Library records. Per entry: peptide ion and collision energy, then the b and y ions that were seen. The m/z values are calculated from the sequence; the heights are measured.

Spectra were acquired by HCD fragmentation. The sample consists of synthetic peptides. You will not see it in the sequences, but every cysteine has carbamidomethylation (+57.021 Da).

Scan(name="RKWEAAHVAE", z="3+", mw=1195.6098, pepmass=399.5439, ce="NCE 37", peaks={148.060: (64.01, "y1"), 219.098: (29.10, "y2"), 236.145: (5.28, "b3^2"), 285.203: (13.22, "b2"), 300.666: (1.81, "b4^2"), 336.185: (6.95, "b5^2"), 371.703: (9.42, "b6^2"), 440.233: (100.00, "b7^2"), 455.225: (2.61, "y4"), 471.283: (4.31, "b3"), 489.767: (1.08, "b8^2"), 597.299: (1.23, "y6"), 600.325: (10.60, "b4"), 671.362: (15.32, "b5"), 742.399: (45.41, "b6"), 879.458: (4.76, "b7")})

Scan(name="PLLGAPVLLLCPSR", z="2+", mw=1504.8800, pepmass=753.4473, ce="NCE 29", peaks={175.119: (1.05, "y1"), 211.144: (35.23, "b2"), 324.228: (9.56, "b3"), 359.204: (4.57, "y3"), 381.250: (9.97, "b4"), 452.287: (21.44, "b5"), 519.234: (7.76, "y4"), 527.807: (6.56, "y9^2"), 549.340: (1.17, "b6"), 563.326: (1.18, "y10^2"), 632.318: (7.46, "y5"), 704.921: (0.41, "y13^2"), 745.403: (8.57, "y6"), 761.492: (2.14, "b8"), 858.487: (8.53, "y7"), 874.576: (1.28, "b9"), 957.555: (3.85, "y8"), 987.660: (0.54, "b10"), 1054.608: (100.00, "y9"), 1125.645: (8.41, "y10"), 1182.666: (32.45, "y11"), 1295.750: (23.67, "y12"), 1408.834: (2.35, "y13")})

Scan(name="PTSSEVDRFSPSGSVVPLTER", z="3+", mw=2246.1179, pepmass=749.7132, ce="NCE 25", peaks={175.119: (4.74, "y1"), 199.108: (34.77, "b2"), 286.140: (5.38, "b3"), 304.162: (0.58, "y2"), 308.177: (20.48, "y5^2"), 357.711: (6.76, "y6^2"), 373.172: (3.12, "b4"), 405.209: (2.69, "y3"), 436.709: (2.62, "b8^2"), 502.214: (7.79, "b5"), 510.243: (3.58, "b9^2"), 518.293: (1.81, "y4"), 553.759: (18.62, "b10^2"), 571.314: (32.08, "y11^2"), 601.283: (3.89, "b6"), 602.286: (4.26, "b11^2"), 614.830: (4.60, "y12^2"), 615.346: (100.00, "y5"), 645.802: (11.07, "b12^2"), 674.312: (8.16, "b13^2"), 714.414: (35.11, "y6"), 716.310: (2.30, "b7"), 717.828: (25.63, "b14^2"), 766.415: (8.81, "y14^2"), 767.363: (25.37, "b15^2"), 813.483: (9.91, "y7"), 816.897: (24.58, "b16^2"), 823.928: (10.39, "y15^2"), 865.423: (1.44, "b17^2"), 872.411: (1.54, "b8"), 873.463: (16.22, "y16^2"), 900.515: (6.22, "y8"), 921.965: (0.84, "b18^2"), 937.984: (10.13, "y17^2"), 957.536: (9.16, "y9"), 972.489: (1.96, "b19^2"), 981.500: (16.81, "y18^2"), 1019.479: (3.20, "b9"), 1025.016: (72.12, "y19^2"), 1044.568: (5.34, "y10"), 1075.540: (35.01, "y20^2"), 1106.511: (15.95, "b10"), 1141.621: (8.18, "y11"), 1228.653: (1.21, "y12"), 1347.618: (1.07, "b13"), 1434.650: (1.93, "b14"), 1533.718: (2.50, "b15"), 1632.786: (1.41, "b16")})

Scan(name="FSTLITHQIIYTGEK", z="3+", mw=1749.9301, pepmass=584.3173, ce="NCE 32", peaks={147.113: (62.06, "y1"), 235.108: (44.36, "b2"), 333.177: (35.60, "y3"), 434.225: (51.37, "y4"), 544.790: (72.27, "y9^2"), 595.314: (72.95, "y10^2"), 597.288: (55.52, "y5"), 651.856: (100.00, "y11^2"), 708.398: (59.77, "y12^2"), 710.372: (47.80, "y6"), 758.922: (80.96, "y13^2"), 802.438: (79.44, "y14^2"), 823.456: (51.46, "y7"), 951.515: (78.81, "y8"), 1088.573: (48.49, "y9"), 1189.621: (49.12, "y10"), 1302.705: (11.98, "y11")})

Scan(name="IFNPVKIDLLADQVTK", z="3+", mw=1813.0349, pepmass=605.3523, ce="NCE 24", peaks={147.113: (2.67, "y1"), 248.160: (2.83, "y2"), 261.160: (31.64, "b2"), 331.179: (2.05, "y6^2"), 347.229: (0.83, "y3"), 375.203: (13.62, "b3"), 387.721: (3.85, "y7^2"), 406.755: (0.40, "b7^2"), 444.263: (1.57, "y8^2"), 464.269: (2.33, "b8^2"), 472.255: (0.57, "b4"), 475.287: (3.52, "y4"), 520.811: (3.86, "b9^2"), 571.324: (2.58, "b5"), 577.353: (3.24, "b10^2"), 590.314: (11.58, "y5"), 612.871: (0.87, "b11^2"), 622.366: (3.53, "y11^2"), 661.352: (30.96, "y6"), 670.385: (0.40, "b12^2"), 671.901: (1.65, "y12^2"), 699.419: (0.86, "b6"), 720.427: (58.89, "y13^2"), 734.414: (0.92, "b13^2"), 774.436: (10.89, "y7"), 777.448: (100.00, "y14^2"), 783.948: (1.03, "b14^2"), 812.503: (1.09, "b7"), 834.472: (1.15, "b15^2"), 850.983: (23.55, "y15^2"), 887.520: (3.02, "y8"), 927.530: (4.10, "b8"), 1002.547: (3.37, "y9"), 1040.614: (8.16, "b9"), 1115.631: (2.89, "y10"), 1153.698: (0.82, "b10"), 1243.726: (0.97, "y11")})

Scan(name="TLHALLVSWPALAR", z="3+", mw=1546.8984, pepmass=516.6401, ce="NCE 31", peaks={175.119: (13.06, "y1"), 215.139: (19.07, "b2"), 264.169: (42.50, "y5^2"), 359.240: (8.84, "y3"), 423.235: (10.27, "b4"), 430.277: (15.62, "y4"), 511.295: (9.02, "b9^2"), 527.330: (100.00, "y5"), 536.319: (15.33, "b5"), 649.403: (20.59, "b6"), 713.409: (2.31, "y6"), 748.472: (12.35, "b7"), 800.441: (8.59, "y7"), 835.504: (8.64, "b8")})

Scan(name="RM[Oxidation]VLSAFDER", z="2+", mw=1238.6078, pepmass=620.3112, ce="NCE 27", peaks={175.119: (9.42, "y1"), 304.162: (100.00, "y2"), 403.212: (0.41, "b3"), 419.188: (0.40, "y3"), 468.734: (0.26, "b8^2"), 468.743: (0.26, "y8^2"), 516.296: (0.94, "b4"), 533.255: (0.27, "b9^2"), 566.257: (0.28, "y4"), 603.328: (0.78, "b5"), 637.294: (0.26, "y5"), 674.365: (1.77, "b6"), 724.326: (0.78, "y6"), 821.434: (1.59, "b7"), 837.410: (0.78, "y7"), 936.461: (33.62, "b8"), 936.479: (33.62, "y8"), 1065.503: (2.67, "b9"), 1083.514: (1.79, "y9")})